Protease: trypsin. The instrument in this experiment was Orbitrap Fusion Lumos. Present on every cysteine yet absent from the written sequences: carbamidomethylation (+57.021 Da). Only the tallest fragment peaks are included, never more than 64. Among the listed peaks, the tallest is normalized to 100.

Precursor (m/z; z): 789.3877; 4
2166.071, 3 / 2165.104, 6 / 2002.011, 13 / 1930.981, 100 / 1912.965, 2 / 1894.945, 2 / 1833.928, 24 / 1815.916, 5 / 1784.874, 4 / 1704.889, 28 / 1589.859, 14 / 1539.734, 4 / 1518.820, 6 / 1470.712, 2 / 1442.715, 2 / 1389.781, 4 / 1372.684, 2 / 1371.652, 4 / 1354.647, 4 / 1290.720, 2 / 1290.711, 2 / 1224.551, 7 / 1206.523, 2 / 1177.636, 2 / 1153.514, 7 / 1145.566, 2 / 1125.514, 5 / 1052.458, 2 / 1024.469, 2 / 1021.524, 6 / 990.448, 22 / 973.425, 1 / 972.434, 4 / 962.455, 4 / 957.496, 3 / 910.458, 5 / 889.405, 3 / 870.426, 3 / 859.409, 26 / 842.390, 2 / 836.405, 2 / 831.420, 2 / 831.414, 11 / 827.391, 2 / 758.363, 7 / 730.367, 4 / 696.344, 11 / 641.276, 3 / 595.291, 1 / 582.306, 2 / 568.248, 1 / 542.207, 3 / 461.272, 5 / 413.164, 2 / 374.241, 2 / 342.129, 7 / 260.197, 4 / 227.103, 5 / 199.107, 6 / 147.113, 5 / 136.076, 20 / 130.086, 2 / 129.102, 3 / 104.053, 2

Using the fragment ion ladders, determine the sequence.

The precursor is at m/z 789.3877, its charge is 4+, and its neutral mass is 3153.522 Da.

y series from the C-terminal end, starting value H2O + H+ (19.018):
y1 147.113: +128.095 = K
y2 260.197: +113.084 = L/I
y3 374.241: +114.044 = N
y4 461.272: +87.031 = S
y ion 1021.524: +560.252 = residues not identified by this step
y ion 1177.636: +156.112 = R
y ion 1290.720: +113.084 = L/I
y ion 1389.781: +99.061 = V
y ion 1518.820: +129.039 = E
y ion 1589.859: +71.039 = A
y ion 1704.889: +115.030 = D
y ion 1833.928: +129.039 = E
y ion 1930.981: +97.053 = P
y ion 2002.011: +71.030 = A
Subtracting the last y ion from MH+: 1152.52 = residues not identified by this step

b ladder, read from the N-terminal end, beginning with a proton (1.007):
b2 199.107: +198.100 = maybe P + T; order not shown
b ion 582.306: +383.199 = residues not identified by this step
b ion 696.344: +114.038 = N
b ion 859.409: +163.065 = Y
b ion 990.448: +131.039 = M
b ion 1153.514: +163.066 = Y
b ion 1224.551: +71.037 = A

The steps fix [gap 198.100][gap 383.199]NYMYAPEDAEVLR[gap 560.252]SNLK, where a mass stands for residues that they leave open. Leu and Ile weigh the same, so both are written L.

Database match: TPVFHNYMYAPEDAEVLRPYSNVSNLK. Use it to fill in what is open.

- TP: calculated 198.100, observed 198.100
- VFH: calculated 383.196, observed 383.199
- PYSNV: calculated 560.259, observed 560.252
Its calculated mass is 3153.523 Da, and the precursor gives 3153.522.

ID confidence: 99%
Assignments:
147.11,y(1)+
260.20,y(2)+
374.24,y(3)+
461.27,y(4)+
1021.52,y(9)+
1177.64,y(10)+
1290.72,y(11)+
1389.78,y(12)+
1518.82,y(13)+
1589.86,y(14)+
1704.89,y(15)+
1833.93,y(16)+
1930.98,y(17)+
2002.01,y(18)+
2165.10,y(19)+
199.11,b(2)+
582.31,b(5)+
696.34,b(6)+
859.41,b(7)+
990.45,b(8)+
1153.51,b(9)+
1224.55,b(10)+
129.10,y(1)-H2O+
130.09,y(1)-NH3+
1815.92,y(16)-H2O+
1912.97,y(17)-H2O+
957.50,y(17)-NH3++
842.39,b(7)-NH3+
972.43,b(8)-H2O+
973.43,b(8)-NH3+
568.25,b(9)-H2O++
1206.52,b(10)-H2O+
831.41,a(7)+
962.46,a(8)+
1125.51,a(9)+
227.10,int PE
342.13,int PED
413.16,int APED
542.21,int PEDAE
641.28,int PEDAEV
758.36,int PVFHNY
104.05,M immonium
136.08,Y immonium